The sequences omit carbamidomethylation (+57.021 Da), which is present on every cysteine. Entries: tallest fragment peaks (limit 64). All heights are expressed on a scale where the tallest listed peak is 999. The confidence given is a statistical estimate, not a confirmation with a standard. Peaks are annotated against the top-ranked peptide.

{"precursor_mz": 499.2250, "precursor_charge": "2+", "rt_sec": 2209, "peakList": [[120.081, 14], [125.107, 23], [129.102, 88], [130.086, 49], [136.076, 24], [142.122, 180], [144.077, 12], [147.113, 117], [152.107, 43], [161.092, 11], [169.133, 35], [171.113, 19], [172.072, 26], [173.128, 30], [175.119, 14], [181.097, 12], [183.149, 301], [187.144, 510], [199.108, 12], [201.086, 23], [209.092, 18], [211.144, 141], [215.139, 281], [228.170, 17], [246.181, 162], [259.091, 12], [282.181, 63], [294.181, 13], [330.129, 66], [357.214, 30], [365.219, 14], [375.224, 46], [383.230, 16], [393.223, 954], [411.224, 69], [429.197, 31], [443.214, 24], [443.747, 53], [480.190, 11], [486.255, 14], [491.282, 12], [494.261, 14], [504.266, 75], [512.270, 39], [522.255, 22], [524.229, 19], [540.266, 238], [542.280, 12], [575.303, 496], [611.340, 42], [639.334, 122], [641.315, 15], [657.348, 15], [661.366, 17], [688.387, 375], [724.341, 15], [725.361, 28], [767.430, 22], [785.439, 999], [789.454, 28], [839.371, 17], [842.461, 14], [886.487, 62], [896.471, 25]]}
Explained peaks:
- y1 +R, 175.119
- y4 +MSM, 524.229
- y6 +SL, 724.341
- y7 +D, 839.371
Possible sequences: {"ASDSLMSMR": "fairly high"}
Modified residues: none
Theoretical neutral mass: 996.4369 Da
Precursor mass error: -1.4 ppm
Share of listed intensity explained: 1%
Bond coverage: 4 of 8
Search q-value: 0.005
Source protein: Apolipoprotein Ba (apoba, A0A8C4DSJ0)
Residues: 4132-4140
Measured neutral mass: 996.435 Da
Order taken from the database: A1-S2, S4-L5, M6-M8

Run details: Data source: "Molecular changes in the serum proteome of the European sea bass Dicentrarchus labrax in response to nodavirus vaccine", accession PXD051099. Sample organism: Dicentrarchus labrax. Digestion protease: trypsin. Acquired on Orbitrap Exploris 480.